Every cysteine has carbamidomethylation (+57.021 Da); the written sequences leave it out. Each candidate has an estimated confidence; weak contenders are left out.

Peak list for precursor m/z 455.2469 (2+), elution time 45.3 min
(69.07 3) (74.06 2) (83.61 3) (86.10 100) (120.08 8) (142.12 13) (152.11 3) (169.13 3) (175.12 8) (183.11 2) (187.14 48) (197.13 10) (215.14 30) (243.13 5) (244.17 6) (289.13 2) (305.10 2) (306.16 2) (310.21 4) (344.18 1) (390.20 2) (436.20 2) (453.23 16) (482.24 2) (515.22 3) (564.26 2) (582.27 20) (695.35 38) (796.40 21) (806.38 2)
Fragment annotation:
| m/z | ion |
|---|---|
| 175.12 | y1 +R |
| 306.16 | y2 +M |
| 453.23 | y3 +F |
| 582.27 | y4 +E |
| 695.35 | y5 +L |
| 796.40 | y6 +T |
| 215.14 | b2 +IT |
| 289.13 | y2-NH3 |
| 436.20 | y3-NH3 |
| 564.26 | y4-H2O |
| 197.13 | b2-H2O |
| 310.21 | b3-H2O |
| 187.14 | a2 |
| 243.13 | int LE |
| 344.18 | int TLE |
| 390.20 | int LEF |
| 74.06 | imm. T |
| 86.10 | imm. L/I |
| 120.08 | imm. F |
Interpretation: ITLEFMR - 99%
Mods: none
Mass error: +0.3 ppm
Bond coverage: 6 of 6
From protein: Proline dehydrogenase (PSYICH_LOCUS14308, A0A9P0D8L2)
Observed mass: 908.479 Da
Residues whose order the peaks leave open: none

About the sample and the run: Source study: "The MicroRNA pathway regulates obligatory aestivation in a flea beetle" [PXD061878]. This sample is of Psylliodes chrysocephalus origin. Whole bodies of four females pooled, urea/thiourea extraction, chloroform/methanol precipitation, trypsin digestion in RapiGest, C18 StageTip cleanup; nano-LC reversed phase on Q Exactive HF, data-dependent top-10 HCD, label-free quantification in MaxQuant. Recorded for this sample: material: whole body, adult females (pool of 4). Protease used: trypsin. Method used for fragmentation: HCD.